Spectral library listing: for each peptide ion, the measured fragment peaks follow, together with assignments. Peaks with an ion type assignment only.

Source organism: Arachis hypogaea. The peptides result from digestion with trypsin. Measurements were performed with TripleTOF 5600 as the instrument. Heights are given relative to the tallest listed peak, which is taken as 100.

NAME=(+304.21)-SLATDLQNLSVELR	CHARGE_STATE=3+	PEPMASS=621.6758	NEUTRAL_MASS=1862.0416
|| Peak m/z || norm. int. [%] || annotation ||
|| 603.351 || 100 || y5 ||
|| 792.435 || 98 || b5 ||
|| 505.329 || 94 || b2 ||
|| 576.369 || 94 || b3 ||
|| 905.521 || 85 || b6 ||
|| 288.201 || 83 || y2 ||
|| 175.119 || 75 || y1 ||
|| 392.241 || 67 || b1 ||
|| 941.522 || 54 || y8-NH3 ||
|| 958.524 || 45 || y8 ||
|| 516.307 || 39 || y4 ||
|| 830.484 || 39 || y7 ||
|| 774.416 || 39 || b5-H2O ||
|| 158.092 || 37 || y1-NH3 ||
|| 716.439 || 35 || y6 ||
Match confidence: very strong, 99%